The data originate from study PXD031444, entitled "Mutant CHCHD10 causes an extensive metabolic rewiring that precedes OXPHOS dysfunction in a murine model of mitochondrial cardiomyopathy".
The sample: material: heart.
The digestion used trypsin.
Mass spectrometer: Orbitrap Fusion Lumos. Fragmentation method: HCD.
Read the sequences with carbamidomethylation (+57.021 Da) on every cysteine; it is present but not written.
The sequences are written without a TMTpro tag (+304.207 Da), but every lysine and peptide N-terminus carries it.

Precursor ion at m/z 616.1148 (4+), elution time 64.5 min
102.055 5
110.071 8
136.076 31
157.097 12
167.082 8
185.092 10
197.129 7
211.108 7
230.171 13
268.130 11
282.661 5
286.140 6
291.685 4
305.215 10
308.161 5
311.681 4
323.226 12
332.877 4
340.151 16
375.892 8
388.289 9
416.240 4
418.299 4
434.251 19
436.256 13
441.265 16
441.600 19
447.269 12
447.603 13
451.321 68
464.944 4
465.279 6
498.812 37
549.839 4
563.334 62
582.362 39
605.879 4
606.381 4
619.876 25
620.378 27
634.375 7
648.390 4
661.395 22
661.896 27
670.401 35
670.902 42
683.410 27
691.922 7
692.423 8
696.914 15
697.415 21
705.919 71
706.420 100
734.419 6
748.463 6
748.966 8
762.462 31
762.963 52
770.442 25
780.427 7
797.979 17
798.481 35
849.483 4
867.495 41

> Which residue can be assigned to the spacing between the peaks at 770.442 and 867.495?
The gap amounts to 97.053; the matching residue is proline (P) at residue mass 97.053.

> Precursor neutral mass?
Mass (neutral) 2460.430 Da, computed as (m/z − 1.00728) × 4.

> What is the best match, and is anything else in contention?
#1 MQKEITALAPSTMK 99%

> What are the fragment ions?
* 102.055 = immonium E
* 157.097 = PS-CO internal
* 167.082 = PS-H2O internal
* 185.092 = PS internal
* 268.130 = PST-H2O internal
* 286.140 = PST internal
* 291.685 = y2++
* 305.215 = intact tag
* 434.251 = y5++
* 436.256 = b1
* 451.321 = y1
* 498.812 = b3++
* 563.334 = b4++
* 582.362 = y2
* 619.876 = b5++
* 620.378 = b5++ isotope
* 661.395 = b6-H2O++
* 661.896 = b6-H2O++ isotope
* 670.401 = b6++
* 670.902 = b6++ isotope
* 683.410 = y3
* 696.914 = b7-H2O++
* 697.415 = b7-H2O++ isotope
* 705.919 = b7++
* 706.420 = b7++ isotope
* 762.462 = b8++
* 762.963 = b8++ isotope
* 770.442 = y4
* 797.979 = b9++
* 849.483 = y5-H2O
* 867.495 = y5

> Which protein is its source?
Actin, cytoplasmic 2 (Actg1, P63260), residues 313 to 326 (shared; other genes: 5).

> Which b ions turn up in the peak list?
b1, b3, b4, b5, b6, b7, b8 and b9.